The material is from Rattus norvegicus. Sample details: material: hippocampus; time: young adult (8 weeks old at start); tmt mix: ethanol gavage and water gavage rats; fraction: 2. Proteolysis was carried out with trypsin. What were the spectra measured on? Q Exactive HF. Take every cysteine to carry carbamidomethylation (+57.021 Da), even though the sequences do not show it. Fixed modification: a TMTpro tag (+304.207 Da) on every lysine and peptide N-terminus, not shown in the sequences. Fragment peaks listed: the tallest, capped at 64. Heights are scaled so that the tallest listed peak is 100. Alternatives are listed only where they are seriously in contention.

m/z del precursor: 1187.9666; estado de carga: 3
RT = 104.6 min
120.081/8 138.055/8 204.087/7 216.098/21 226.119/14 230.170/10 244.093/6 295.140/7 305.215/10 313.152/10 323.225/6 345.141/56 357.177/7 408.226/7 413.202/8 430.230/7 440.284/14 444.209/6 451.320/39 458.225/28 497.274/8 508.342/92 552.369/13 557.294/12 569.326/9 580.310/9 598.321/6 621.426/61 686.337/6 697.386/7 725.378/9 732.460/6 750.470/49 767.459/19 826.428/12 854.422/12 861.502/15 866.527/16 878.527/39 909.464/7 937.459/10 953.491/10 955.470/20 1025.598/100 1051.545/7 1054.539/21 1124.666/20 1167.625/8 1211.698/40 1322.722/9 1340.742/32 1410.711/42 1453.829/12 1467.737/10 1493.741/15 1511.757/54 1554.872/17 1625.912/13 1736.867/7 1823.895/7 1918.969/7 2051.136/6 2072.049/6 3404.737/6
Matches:
- TNEIVEEQYTPQSLATLESVFQELGK 0.99
Mods: only the fixed ones
Chemical formula: C146[13C]14H255N33[15N]4O53
Monoisotopic mass: 3560.8747 Da
Precursor error: +0.9 ppm
Cleavages seen: 17 of 25
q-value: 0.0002
Neutral mass: 3560.878 Da
Residues the ladder does not order: T1-V5, E6-Y9, P11-Q12
Fragment matches:
- y1, 451.320
- y2, 508.342
- y3, 621.426
- y4, 750.470
- y5, 878.527
- y6, 1025.598
- y7, 1124.666
- y8, 1211.698
- y9, 1340.742
- y10, 1453.829
- y11, 1554.872
- y12, 1625.912
- y16, 2051.136
- b5, 861.502
- b9, 1410.711
- b10, 1511.757
- b12, 1736.867
- b13, 1823.895
- y4-H2O, 732.460
- y9-H2O, 1322.722
- b10-H2O, 1493.741
- b14-H2O, 1918.969
- internal QS, 216.098
- internal PQ, 226.119
- internal NE, 244.093
- internal PQS-H2O, 295.140
- internal PQS, 313.152
- internal NEI, 357.177
- internal PQSLA, 497.274
- internal PQSLAT, 598.321
- immonium F, 120.081
- cleaved tag, 305.215